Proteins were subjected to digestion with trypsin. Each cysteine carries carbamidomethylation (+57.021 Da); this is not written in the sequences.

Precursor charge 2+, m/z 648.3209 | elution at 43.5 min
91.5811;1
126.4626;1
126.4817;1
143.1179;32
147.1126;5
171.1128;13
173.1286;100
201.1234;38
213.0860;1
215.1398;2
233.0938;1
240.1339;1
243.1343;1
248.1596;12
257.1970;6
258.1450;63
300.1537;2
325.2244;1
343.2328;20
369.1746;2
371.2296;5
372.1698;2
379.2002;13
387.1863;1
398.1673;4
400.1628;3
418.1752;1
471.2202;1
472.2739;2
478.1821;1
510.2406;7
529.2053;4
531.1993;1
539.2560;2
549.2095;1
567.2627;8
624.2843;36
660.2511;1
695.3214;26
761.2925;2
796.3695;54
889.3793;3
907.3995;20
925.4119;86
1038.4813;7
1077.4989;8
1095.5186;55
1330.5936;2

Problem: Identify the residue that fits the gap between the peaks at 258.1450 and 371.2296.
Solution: The gap amounts to 113.0846; the matching residue is leucine or isoleucine (L/I) at residue mass 113.0841.

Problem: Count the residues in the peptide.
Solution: Residue count: 13.

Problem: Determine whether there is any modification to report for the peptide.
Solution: No.

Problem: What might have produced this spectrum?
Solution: SLGIETAGGMMTK
Match probability: 99%

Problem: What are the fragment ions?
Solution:
143.1179,LG-28 internal
147.1126,y1
171.1128,LG internal
173.1286,a2
201.1234,b2
215.1398,IE-28 internal
233.0938,MT internal
240.1339,b3-18
243.1343,IE internal
248.1596,y2
258.1450,b3
300.1537,GIE internal
343.2328,a4
371.2296,b4
379.2002,y3
510.2406,y4
539.2560,y11-18^2+
567.2627,y5
624.2843,y6
695.3214,y7
796.3695,y8
907.3995,y9-18
925.4119,y9
1077.4989,y11-18
1095.5186,y11

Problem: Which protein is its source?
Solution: Heat shock protein 70 (SMACR_08900, A0A8S8ZGZ7), residues 399 to 411.

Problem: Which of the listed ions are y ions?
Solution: y1, y2, y3, y4, y5, y6, y7, y8, y9 and y11.